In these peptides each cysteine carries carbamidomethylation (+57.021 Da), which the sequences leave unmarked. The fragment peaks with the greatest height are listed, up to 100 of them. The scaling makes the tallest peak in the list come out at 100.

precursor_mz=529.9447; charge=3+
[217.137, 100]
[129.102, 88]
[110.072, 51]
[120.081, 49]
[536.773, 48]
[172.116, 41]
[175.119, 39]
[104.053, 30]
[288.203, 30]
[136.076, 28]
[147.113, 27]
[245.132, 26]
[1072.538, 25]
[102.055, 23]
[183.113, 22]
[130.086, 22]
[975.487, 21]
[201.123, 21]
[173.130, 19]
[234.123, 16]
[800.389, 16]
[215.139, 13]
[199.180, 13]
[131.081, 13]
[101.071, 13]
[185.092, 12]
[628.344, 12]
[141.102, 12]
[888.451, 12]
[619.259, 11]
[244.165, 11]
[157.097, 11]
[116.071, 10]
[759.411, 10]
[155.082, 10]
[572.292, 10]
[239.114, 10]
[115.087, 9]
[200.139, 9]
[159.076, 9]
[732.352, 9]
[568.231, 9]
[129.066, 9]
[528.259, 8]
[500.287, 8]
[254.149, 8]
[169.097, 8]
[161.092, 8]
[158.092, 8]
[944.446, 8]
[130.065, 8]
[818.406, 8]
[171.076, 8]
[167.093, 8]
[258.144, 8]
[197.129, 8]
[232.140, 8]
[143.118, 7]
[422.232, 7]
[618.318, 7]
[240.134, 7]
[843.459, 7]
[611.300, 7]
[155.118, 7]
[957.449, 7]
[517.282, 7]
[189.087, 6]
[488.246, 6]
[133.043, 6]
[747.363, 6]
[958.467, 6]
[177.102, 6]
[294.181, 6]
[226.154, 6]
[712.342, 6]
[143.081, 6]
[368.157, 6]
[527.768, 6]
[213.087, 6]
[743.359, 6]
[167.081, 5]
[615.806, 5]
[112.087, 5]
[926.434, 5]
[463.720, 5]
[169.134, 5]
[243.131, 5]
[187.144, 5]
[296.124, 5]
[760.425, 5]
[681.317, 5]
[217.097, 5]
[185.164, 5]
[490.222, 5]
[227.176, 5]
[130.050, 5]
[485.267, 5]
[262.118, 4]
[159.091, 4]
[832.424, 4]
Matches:
1) MLLSAPSENDRVQK (high)
Formula: C66H114N20O23S; Calculated mass: 1586.8086 Da; Precursor mass error: +2.3 ppm; Intensity explained: 39%; Cleavages seen: 8 of 13; Taxon: Homo sapiens; Observed mass: 1586.812 Da
Ions assigned:
m/z 101.07: immonium Q
m/z 102.06: immonium E
m/z 104.05: immonium M
m/z 112.09: immonium R-NH3
m/z 129.10: y1-H2O
m/z 130.09: y1-NH3
m/z 147.11: y1
m/z 217.14: a2
m/z 245.13: b2
m/z 258.14: y2-NH3
m/z 488.25: y8(2+)
m/z 527.77: y9-H2O(2+)
m/z 528.26: y9-NH3(2+)
m/z 536.77: y9(2+)
m/z 572.29: y10(2+)
m/z 615.81: y11(2+)
m/z 628.34: y5-NH3
m/z 759.41: y6
m/z 888.45: y7
m/z 926.43: b9-NH3
m/z 958.47: y8-NH3
m/z 975.49: y8
m/z 1072.54: y9

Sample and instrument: The material is from Homo sapiens. Sample conditions: material: peripheral blood mononuclear cells; treatment: inflammatory stimulation plus dexamethasone; extract: nuclear proteins; method: Q Exactive LC-MS/MS. Proteolysis was carried out with trypsin. Fragmentation technique: HCD.